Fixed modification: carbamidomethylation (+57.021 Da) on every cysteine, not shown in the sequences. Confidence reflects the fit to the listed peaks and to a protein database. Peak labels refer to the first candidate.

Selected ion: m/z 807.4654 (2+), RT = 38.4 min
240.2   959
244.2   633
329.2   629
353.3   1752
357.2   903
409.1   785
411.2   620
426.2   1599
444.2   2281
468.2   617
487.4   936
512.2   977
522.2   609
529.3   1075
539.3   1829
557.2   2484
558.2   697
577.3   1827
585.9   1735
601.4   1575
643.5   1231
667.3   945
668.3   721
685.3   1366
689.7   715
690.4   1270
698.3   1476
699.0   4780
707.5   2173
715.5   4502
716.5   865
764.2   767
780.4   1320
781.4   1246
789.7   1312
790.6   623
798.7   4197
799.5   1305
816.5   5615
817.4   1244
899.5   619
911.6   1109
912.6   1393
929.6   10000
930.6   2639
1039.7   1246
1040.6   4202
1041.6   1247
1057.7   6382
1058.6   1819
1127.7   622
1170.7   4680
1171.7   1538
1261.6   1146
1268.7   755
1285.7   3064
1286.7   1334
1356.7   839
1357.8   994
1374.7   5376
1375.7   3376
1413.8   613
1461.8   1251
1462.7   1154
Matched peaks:
- 240.2: y(2)+ +SK(+6)
- 353.3: y(3)+ +I
- 487.4: y(4)+ +K(+6)
- 601.4: y(5)+ +N
- 715.5: y(6)+ +N
- 816.5: y(7)+ +T
- 929.6: y(8)+ +L
- 1057.7: y(9)+ +Q
- 1170.7: y(10)+ +L
- 585.9: y(10)++
- 1285.7: y(11)+ +D
- 643.5: y(11)++
- 1413.8: y(12)+ +Q
- 707.5: y(12)++
- 764.2: y(13)++ +L
- 329.2: b(3)+ +SLQ
- 444.2: b(4)+ +D
- 557.2: b(5)+ +L
- 685.3: b(6)+ +Q
- 899.5: b(8)+ +LT
- 1127.7: b(10)+ +NN
- 1261.6: b(11)+ +K(+6)
- 1374.7: b(12)+ +I
- 1461.8: b(13)+ +S
- 911.6: y(8)-H2O+
- 912.6: y(8)-NH3+
- 1039.7: y(9)-H2O+
- 1040.6: y(9)-NH3+
- 1268.7: y(11)-NH3+
- 426.2: b(4)-H2O+
- 539.3: b(5)-H2O+
- 667.3: b(6)-H2O+
- 780.4: b(7)-H2O+
- 1356.7: b(12)-H2O+
- 1357.8: b(12)-NH3+
- 529.3: a(5)+
- 798.7: precursor-H2O++
- 558.2: b(5)+ iso1
- 716.5: y(6)+ iso1
- 817.4: y(7)+ iso1
- 930.6: y(8)+ iso1
- 1041.6: y(9)-NH3+ iso1
- 1058.6: y(9)+ iso1
- 1171.7: y(10)+ iso1
- 1286.7: y(11)+ iso1
- 1375.7: b(12)+ iso1
- 1462.7: b(13)+ iso1
First choice: SLQDLQLTNNK(+6)ISK(+6) [99%]
Molecular formula: C56[13C]12H120N20O24
Calculated monoisotopic mass: 1612.9187 Da
Explained intensity: 83%
Bonds covered: 13 of 13
Observed mass: 1612.916 Da

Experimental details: organism=Mus musculus. Sample details: treatment: pulsed SILAC heavy lysine diet. Protease: trypsin. Fragmented by CID. Expect fragment mass errors of up to 0.5 m/z.